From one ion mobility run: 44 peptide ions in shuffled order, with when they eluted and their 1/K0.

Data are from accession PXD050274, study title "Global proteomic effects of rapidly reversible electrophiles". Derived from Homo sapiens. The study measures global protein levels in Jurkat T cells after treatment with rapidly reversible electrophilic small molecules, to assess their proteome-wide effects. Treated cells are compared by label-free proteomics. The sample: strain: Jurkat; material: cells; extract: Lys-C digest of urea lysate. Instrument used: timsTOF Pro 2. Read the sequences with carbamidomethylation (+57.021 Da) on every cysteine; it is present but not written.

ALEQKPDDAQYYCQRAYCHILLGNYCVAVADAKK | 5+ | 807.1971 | 32.9 min | 1.035
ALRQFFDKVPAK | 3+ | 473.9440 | 26.2 min | 0.817
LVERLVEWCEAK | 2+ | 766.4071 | 31.1 min | 1.051
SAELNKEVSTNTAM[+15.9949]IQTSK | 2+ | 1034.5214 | 22.1 min | 1.205
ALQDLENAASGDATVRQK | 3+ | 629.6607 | 26.4 min | 0.932
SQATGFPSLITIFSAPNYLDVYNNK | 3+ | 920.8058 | 54.4 min | 1.016
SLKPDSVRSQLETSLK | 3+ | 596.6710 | 26.9 min | 0.920
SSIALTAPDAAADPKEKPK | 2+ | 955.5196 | 22.6 min | 1.242
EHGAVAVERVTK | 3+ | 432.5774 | 15.4 min | 0.775
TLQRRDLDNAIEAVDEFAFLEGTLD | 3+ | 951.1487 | 51.1 min | 0.996
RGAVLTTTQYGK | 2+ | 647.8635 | 18.9 min | 0.963
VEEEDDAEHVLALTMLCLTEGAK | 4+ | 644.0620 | 50.3 min | 0.893
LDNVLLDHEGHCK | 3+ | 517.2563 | 23.2 min | 0.808
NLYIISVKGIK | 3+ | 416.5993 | 32.6 min | 0.753
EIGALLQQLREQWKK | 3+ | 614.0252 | 38.9 min | 0.861
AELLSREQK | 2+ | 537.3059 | 16.6 min | 0.889
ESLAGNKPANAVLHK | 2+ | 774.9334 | 19.1 min | 1.029
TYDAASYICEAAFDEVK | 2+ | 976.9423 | 40.5 min | 1.125
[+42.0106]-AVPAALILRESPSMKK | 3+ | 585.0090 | 37.5 min | 0.860
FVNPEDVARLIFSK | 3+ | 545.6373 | 47.7 min | 0.850
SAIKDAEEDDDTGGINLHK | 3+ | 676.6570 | 22.0 min | 0.930
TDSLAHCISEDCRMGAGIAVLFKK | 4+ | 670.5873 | 37.1 min | 0.925
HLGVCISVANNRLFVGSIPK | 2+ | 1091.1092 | 35.4 min | 1.270
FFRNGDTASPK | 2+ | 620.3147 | 17.4 min | 0.946
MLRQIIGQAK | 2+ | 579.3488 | 22.8 min | 0.912
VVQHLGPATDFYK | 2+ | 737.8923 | 27.0 min | 1.027
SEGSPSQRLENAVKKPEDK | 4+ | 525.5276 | 19.8 min | 0.789
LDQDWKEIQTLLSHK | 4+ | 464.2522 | 38.1 min | 0.755
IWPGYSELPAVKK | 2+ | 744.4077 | 31.7 min | 1.047
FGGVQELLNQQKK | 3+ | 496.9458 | 29.5 min | 0.815
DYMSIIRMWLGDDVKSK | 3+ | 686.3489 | 50.1 min | 0.938
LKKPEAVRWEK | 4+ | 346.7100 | 17.6 min | 0.715
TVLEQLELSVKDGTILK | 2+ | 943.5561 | 44.0 min | 1.203
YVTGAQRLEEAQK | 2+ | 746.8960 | 19.6 min | 1.040
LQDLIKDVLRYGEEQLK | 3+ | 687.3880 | 43.7 min | 0.916
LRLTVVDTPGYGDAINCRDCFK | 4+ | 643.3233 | 32.3 min | 0.918
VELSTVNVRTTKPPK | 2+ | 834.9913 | 21.6 min | 1.100
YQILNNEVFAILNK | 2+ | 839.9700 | 45.4 min | 1.095
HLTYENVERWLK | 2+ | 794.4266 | 31.9 min | 1.086
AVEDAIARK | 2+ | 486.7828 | 16.8 min | 0.846
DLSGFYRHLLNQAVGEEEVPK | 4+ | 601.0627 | 42.4 min | 0.825
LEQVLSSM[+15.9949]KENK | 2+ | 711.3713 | 17.9 min | 1.020
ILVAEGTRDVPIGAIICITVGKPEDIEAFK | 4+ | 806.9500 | 45.4 min | 1.088
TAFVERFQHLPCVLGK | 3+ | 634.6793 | 34.2 min | 0.902